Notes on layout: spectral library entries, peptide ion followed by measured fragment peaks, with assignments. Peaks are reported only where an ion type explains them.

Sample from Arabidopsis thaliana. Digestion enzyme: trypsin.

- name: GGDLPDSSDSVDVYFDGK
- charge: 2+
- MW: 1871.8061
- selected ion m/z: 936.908
147.113   6 (y1+); 204.135   8 (y2+); 213.088   11 (int(PD)); 230.077   51 (b3+); 319.160   13 (y3+); 466.230   24 (y4+)
502.179   15 (int(PDSSD)); 629.292   36 (y5+); 757.326   11 (y14-NH3++); 765.833   100 (y14++); 843.386   21 (y7+); 1029.479   27 (y9+)
1318.590   32 (y12+); 1433.596   40 (y13+)
Match confidence: almost certain, 99%

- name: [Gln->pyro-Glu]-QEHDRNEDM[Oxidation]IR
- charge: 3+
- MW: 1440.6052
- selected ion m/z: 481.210
175.119   40 (y1+); 288.202   74 (y2+); 350.149   63 (a3+); 378.142   100 (b3+); 382.164   53 (b6++); 446.685   64 (b7++)
504.202   87 (b8++); 532.749   75 (y8++)
Match confidence: almost certain, 99%